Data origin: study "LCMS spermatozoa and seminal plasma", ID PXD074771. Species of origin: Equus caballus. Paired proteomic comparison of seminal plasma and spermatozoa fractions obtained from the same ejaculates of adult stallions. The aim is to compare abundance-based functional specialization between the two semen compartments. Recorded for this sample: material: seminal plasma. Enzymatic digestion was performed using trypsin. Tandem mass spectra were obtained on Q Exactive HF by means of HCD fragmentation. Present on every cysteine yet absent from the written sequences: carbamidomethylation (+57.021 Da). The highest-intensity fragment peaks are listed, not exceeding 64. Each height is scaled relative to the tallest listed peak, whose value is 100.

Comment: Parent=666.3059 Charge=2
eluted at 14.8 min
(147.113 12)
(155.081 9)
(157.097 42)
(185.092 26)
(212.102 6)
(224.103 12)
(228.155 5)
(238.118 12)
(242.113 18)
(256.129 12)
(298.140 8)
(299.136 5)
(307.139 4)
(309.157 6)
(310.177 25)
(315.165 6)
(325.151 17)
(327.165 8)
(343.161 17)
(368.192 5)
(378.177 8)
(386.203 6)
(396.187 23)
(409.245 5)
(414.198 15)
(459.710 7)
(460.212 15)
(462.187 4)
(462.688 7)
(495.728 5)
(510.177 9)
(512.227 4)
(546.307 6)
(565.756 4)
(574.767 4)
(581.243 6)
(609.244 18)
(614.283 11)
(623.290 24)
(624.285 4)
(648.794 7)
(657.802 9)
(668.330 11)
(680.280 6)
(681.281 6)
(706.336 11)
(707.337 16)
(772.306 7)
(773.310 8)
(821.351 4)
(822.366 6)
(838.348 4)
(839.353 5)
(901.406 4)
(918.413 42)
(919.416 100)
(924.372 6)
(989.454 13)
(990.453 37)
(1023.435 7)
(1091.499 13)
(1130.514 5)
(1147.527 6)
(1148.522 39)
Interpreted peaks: 147.113 y1; 310.177 y2; 409.245 y3; 546.307 y4; 706.336 y5; 918.413 y7; 459.710 y7 2+; 989.454 y8; 1147.527 y10; 185.092 b2; 242.113 b3; 343.161 b4; 414.198 b5; 462.187 b9 2+; 565.756 y10-NH3 2+; 614.283 y11-NH3 2+; 224.103 b3-H2O; 325.151 b4-H2O; 396.187 b5-H2O; 157.097 a2; 315.165 a4; 386.203 a5; 155.081 int. PG; 238.118 int. PGT-H2O; 256.129 int. PGT; 327.165 int. PGTA; 510.177 int. PDCH; 609.244 int. PDCHV; 772.306 int. PDCHVY
Putative IDs:
  SPGTAPDCHVYK (confidence 99%)
Molecular formula: C57H86N16O19S
Theoretical neutral mass: 1330.5976 Da
Precursor error: -0.3 ppm
Explained intensity: 50%
Backbone bonds with an ion: 9 of 11
Species: Equus caballus
Neutral mass: 1330.597 Da
Specificity: one end was not made by the enzyme